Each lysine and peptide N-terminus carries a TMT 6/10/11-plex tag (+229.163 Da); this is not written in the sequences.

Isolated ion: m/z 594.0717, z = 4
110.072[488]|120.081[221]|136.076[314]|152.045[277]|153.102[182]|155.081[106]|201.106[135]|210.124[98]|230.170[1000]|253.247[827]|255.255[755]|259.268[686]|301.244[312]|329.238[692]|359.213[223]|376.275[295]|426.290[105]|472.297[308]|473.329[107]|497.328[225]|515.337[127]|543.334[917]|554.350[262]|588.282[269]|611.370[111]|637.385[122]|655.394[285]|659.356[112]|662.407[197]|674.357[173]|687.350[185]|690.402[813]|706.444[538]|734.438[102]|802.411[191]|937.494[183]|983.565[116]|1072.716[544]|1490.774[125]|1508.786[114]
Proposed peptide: VPAGTPMYLVNRD[Dehydrated]ENEK
Certainty: low, 45%
Also possible: VPAGTPMYLVNRDENE[Dehydrated]K (very low, 15%); VPAGTPMYLVNRDE[Dehydrated]NEK (very low, 15%); something unlisted (very low, 25%)
Interpreted peaks (top candidate): immonium Y 136.076, intact tag 230.170, a1 301.244, b1 329.238, y1 376.275, b2 426.290, b3 497.328, b4 554.350, b5-H2O 637.385, b5 655.394, b6-H2O 734.438, y11-H2O++ 802.411, y10 1490.774

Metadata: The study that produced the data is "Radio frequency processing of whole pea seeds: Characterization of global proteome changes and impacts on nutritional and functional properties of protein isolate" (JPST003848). The analysed material came from Lathyrus oleraceus subsp. oleraceus. Cleavage enzyme: trypsin. Mass spectrometer: Q Exactive.